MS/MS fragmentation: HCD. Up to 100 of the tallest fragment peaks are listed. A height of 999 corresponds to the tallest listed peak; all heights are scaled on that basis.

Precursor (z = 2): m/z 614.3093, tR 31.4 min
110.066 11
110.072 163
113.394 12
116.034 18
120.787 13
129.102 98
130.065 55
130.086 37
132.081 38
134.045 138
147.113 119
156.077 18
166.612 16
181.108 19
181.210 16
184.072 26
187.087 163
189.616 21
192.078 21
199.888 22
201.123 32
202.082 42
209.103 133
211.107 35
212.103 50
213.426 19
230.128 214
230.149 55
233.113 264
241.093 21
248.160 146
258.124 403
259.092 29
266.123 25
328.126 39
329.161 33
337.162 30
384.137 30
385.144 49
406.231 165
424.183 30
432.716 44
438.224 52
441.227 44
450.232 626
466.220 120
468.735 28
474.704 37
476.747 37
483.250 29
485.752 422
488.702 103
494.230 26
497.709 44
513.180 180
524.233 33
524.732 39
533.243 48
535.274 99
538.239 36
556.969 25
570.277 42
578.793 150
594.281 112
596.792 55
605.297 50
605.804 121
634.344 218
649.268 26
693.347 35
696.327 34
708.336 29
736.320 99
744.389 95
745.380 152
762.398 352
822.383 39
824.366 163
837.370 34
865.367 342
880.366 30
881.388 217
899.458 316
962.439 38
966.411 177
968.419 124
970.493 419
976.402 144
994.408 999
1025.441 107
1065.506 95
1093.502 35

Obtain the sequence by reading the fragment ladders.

For precursor m/z 614.3093 and charge 2+: neutral mass 1226.604 Da.

Starting from water plus a proton (19.018), the y series reads from the C-terminus:
y1 147.113: +128.095 = K
y2 248.160: +101.047 = T
y4 406.231: +158.071 = perhaps A + S, or G + T (order unknown)
y5 535.274: +129.043 = E
y6 634.344: +99.070 = V
y7 762.398: +128.054 = Q
y8 899.458: +137.060 = H
y9 970.493: +71.035 = A
Intact peptide (MH+) less the final y ion: 257.12 = perhaps A + W, or E + K, or E + Q (order unknown)

b ladder as read from the N-terminus, with a proton (1.007) as the base:
b2 258.124: +257.117 = perhaps A + W, or E + Q (order unknown)
b3 329.161: +71.037 = A
b4 466.220: +137.059 = H
b5 594.281: +128.061 = Q
b6 693.347: +99.066 = V
b7 822.383: +129.036 = E

Partial sequence: (257.117 Da)AHQVE(158.071 Da)TK.

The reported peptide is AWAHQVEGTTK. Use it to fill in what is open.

AW accounts for the 257.117 gap (calc. 257.116).
GT accounts for the 158.071 gap (calc. 158.069).
Total: 1226.604 Da calculated, 1226.604 Da from the precursor.

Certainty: confident, 99%
Explained peaks: y8^2+ = 450.232 | y9^2+ = 485.752 | y9 = 970.493 | b2 = 258.124 | y7 = 762.398 | y8 = 899.458 | y6 = 634.344 | a2 = 230.128 | y4 = 406.231 | H immonium = 110.072 | y7-17 = 745.380 | y10^2+ = 578.793 | y2 = 248.160 | AH internal = 209.103 | parent-17^2+ = 605.804 | b4 = 466.220 | y1 = 147.113 | b5 = 594.281 | y5 = 535.274 | y1-18 = 129.102 | y7-18 = 744.389 | y2-18 = 230.149 | a4 = 438.224 | parent-18^2+ = 605.297 | y8-18^2+ = 441.227 | y10-17^2+ = 570.277 | b7 = 822.383 | b9-18 = 962.439 | y1-17 = 130.086 | y9-18^2+ = 476.747 | b6 = 693.347 | b3 = 329.161 | AHQ internal = 337.162 | HQ internal = 266.123 | AH-28 internal = 181.108